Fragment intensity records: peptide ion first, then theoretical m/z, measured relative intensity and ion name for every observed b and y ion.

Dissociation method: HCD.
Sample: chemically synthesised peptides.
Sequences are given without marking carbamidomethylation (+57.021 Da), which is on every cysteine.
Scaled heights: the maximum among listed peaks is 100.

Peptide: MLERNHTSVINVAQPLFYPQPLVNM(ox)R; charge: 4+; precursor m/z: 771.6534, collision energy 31
175.1190 29 y1
245.1318 10 b2
261.1306 9 b6+++
373.2049 22 y6++
436.1973 6 y3
485.2322 12 b8++
485.7606 29 y8++
534.7664 21 b9++
535.2657 17 y4
564.2946 9 b15+++
567.2922 24 y9++
591.3084 18 b10++
648.3299 100 b11++
697.8641 80 b12++
733.3826 61 b13++
745.4025 89 y6
781.3774 13 b6
797.4119 80 b14++
845.9383 13 b15++
873.4611 12 y7
902.4803 20 b16++
970.4982 63 b25+++
970.5139 63 y8
976.0145 11 b17++
1068.5255 11 b9
1133.5771 9 y9
1394.7209 7 b12
1593.8165 8 b14

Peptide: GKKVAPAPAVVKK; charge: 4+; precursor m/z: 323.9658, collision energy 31
147.1128 41 y1
186.1237 25 b2
187.6417 8 y3++
207.1472 2 b4++
214.4830 4 y6+++
237.1759 6 y4++
242.6657 11 b5++
270.5130 35 y8+++
272.6945 1 y5++
275.2078 79 y2
291.1921 17 b6++
314.2187 11 b3
321.2209 100 y6++
326.7107 59 b7++
327.2148 22 y10+++
356.7394 13 y7++
374.2762 63 y3
375.2371 34 b8++
405.2658 14 y8++
410.7556 13 b9++
413.2871 16 b4
473.3446 43 y4
484.3242 26 b5
544.3817 47 y5
554.3661 2 y11++
581.3770 10 b6
641.4344 69 y6
652.4141 37 b7
712.4716 17 y7
820.5040 4 b9

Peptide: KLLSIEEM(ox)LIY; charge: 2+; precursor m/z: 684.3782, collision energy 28
182.0812 34 y1
242.1863 2 b2
295.1652 23 y2
355.2704 8 b3
407.2395 2 b7++
408.2493 1 y3
442.3024 4 b4
480.7572 64 b8++
537.2992 36 b9++
555.2847 1 y4
555.3865 12 b5
593.8412 5 b10++
813.4716 8 b7
960.5070 49 b8
1073.5911 100 b9
1186.6752 14 b10

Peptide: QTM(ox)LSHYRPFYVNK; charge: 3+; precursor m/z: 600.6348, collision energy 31
147.1128 100 y1
230.1135 10 b2
261.1557 62 y2
462.2585 11 y7++
523.2875 9 y4
543.7902 34 y8++
612.3196 49 y9++
655.8356 91 y10++
767.4086 10 y6
785.8954 36 y12++
836.4193 29 y13++

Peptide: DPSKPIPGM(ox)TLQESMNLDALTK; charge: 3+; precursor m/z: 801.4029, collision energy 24
147.1128 25 y1
213.0870 11 b2
248.1605 34 y2
300.1190 20 b3
361.2445 13 y3
428.2140 24 b4
432.2816 15 y4
470.2339 35 b9++
520.7577 63 b10++
547.3086 25 y5
577.2997 27 b11++
625.3083 12 y11++
638.3508 100 b6
641.3290 14 b12++
660.3926 14 y6
705.8503 32 b13++
749.3663 24 b14++
774.4356 58 y7
882.9290 53 y16++
905.4761 42 y8
928.4501 16 b17++
992.5081 93 y9
1040.5081 41 b10
1121.5507 76 y10
1153.5922 14 b11
1249.6093 88 y11

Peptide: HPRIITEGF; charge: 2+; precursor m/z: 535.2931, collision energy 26
166.0863 48 y1
223.1077 34 y2
235.1190 8 b2
309.1977 4 b5++
352.1503 4 y3
359.7216 12 b6++
424.2429 45 b7++
452.7536 42 b8++
466.7636 15 y8++
617.3882 20 b5
718.4359 8 b6
835.4672 7 y7
847.4785 30 b7
904.4999 20 b8
932.5200 100 y8

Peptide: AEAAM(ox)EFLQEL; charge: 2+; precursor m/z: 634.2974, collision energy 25
132.1019 62 y1
201.0870 23 b2
261.1445 37 y2
272.1241 13 b3
343.1612 7 b4
389.2031 33 y3
490.1966 22 b5
502.2871 9 y4
619.2392 35 b6
766.3076 100 b7
879.3917 76 b8
1007.4503 72 b9
1136.4928 37 b10